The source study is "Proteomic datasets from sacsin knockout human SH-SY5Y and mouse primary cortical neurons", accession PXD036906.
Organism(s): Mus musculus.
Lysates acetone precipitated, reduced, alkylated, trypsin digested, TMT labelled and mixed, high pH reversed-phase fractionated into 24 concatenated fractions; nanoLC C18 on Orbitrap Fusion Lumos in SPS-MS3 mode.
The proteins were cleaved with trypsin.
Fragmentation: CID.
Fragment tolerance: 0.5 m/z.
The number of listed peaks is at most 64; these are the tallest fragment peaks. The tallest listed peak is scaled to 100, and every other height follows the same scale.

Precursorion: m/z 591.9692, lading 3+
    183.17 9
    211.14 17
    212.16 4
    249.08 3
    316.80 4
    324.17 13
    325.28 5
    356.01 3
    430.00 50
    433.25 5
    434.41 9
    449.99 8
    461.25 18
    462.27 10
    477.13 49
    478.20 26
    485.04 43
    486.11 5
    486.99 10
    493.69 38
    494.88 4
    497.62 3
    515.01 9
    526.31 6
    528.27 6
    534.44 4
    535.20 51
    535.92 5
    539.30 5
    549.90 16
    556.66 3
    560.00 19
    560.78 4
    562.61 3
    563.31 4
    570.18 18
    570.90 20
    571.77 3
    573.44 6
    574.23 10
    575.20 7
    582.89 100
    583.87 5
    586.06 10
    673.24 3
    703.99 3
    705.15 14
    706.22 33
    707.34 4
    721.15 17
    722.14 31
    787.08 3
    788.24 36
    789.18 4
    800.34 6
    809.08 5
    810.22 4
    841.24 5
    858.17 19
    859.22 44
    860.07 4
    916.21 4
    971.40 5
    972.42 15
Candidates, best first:
  [TMT6plex]-QESVDQPEETARR (confidence 0.99)
Modifications: a TMT 6/10/11-plex tag on the N-terminus
Chemical formula: C69[13C]4H121N22[15N]O28
Explained intensity: 24%
Bond coverage: 7 of 12
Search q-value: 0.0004
Protein: Spectrin beta chain (Sptbn4, Q8VIE5)
Protein positions: 2248-2260
Measured neutral mass: 1772.886 Da
Peak identities: 430.00 y7^2+ or y11^3+, 486.99 b2, 493.69 y8^2+, 574.23 b3, 586.06 p-H2O^3+, 673.24 b4, 722.14 b11^2+, 788.24 b5, 789.18 b5 13C, 800.34 b12^2+, 858.17 y7, 916.21 b6